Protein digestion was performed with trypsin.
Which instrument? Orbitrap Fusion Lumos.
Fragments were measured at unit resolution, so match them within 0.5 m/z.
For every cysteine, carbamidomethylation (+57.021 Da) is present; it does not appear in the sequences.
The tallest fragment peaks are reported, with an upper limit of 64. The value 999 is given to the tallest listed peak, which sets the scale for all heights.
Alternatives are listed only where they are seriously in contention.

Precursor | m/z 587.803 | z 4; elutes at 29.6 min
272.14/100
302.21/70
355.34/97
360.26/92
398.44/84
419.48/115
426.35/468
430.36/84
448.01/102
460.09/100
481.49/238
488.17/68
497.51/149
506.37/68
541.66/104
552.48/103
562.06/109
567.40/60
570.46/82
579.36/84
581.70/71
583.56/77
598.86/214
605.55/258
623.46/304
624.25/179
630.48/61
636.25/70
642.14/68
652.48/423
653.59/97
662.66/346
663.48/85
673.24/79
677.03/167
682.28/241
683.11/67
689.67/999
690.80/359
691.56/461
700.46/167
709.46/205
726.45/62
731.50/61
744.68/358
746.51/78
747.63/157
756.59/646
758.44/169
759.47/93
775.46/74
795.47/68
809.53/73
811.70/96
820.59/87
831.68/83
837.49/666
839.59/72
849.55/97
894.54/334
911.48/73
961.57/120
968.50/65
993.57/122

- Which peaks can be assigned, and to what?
  360.26 = y(4), 700.46 = y(7), 894.54 = y(9), 448.01 = y(9) 2+, 993.57 = y(10), 497.51 = y(10) 2+, 562.06 = y(11) 2+, 605.55 = y(12) 2+, 662.66 = y(13) 2+, 820.59 = y(16) 2+, 426.35 = b(4), 652.48 = b(6), 709.46 = b(7), 355.34 = b(7) 2+, 968.50 = b(9), 570.46 = b(11) 2+, 506.37 = b(5)-NH3, 809.53 = a(8), 419.48 = b(8) 2+ or y(8) 2+, 747.63 = b(15)-H2O 2+ or y(15)-H2O 2+, 756.59 = y(15) 2+ or b(15) 2+, 837.49 = y(8) or b(8), 653.59 = b(6) iso1

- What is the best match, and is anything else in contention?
  RVGLPEGQMGNSEVGHLNIGAGR (very strong)

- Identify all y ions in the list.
  y4, y7, y9, y10, y11, y12, y13 and y16.

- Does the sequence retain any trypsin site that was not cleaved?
  Missed cleavages: 1; C-terminal to R1.